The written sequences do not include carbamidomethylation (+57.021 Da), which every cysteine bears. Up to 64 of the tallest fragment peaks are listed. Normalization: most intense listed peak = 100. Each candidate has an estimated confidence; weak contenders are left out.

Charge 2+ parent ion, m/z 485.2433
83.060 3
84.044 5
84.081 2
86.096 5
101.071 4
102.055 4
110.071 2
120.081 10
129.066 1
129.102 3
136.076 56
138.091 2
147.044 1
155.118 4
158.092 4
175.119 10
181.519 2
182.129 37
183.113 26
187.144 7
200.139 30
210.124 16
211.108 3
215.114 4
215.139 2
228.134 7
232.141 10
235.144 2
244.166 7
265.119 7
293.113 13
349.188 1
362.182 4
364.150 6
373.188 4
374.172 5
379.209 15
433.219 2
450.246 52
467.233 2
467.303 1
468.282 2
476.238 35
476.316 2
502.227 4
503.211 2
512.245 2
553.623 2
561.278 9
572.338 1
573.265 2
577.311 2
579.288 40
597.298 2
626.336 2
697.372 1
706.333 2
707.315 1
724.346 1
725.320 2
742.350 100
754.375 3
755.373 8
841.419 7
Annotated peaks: Imm-E-H2O 84.044; a1 101.071; Imm-E 102.055; Imm-F 120.081; Imm-Y 136.076; y1-NH3 158.092; y1 175.119; a2 200.139; b2-H2O 210.124; b2-NH3 211.108; y2-NH3 215.114; b2 228.134; y2 232.141; int YE-CO 265.119; int YE 293.113; y3-NH3 362.182; int YEA 364.150; b3-H2O 373.188; b3-NH3 374.172; y3 379.209; y4-NH3 433.219; y4 450.246; parent-H2O 2+ 476.238; b4-H2O 502.227; b4-NH3 503.211; y5-H2O 561.278; b5-H2O 573.265; y5 579.288; y6-H2O 724.346; y6-NH3 725.320; y6 742.350; y7 841.419
Likeliest peptide: QVYEAFGR
P(correct): 99%
Lower-ranked matches: none
Modifications: none
Theoretical neutral mass: 968.4716 Da
Mass error: +0.5 ppm
Cleavages seen: 7 of 7
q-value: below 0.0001
Protein: Transmembrane protein (TGME49_258870, S8F787)
Taxon: Toxoplasma gondii
Order taken from the database: none

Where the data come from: The sample is from Toxoplasma gondii ME49. Recorded for this sample: strain: ME49; extract: in-gel tryptic digest. The protease used was trypsin. Mass spectrometer used: Orbitrap Eclipse.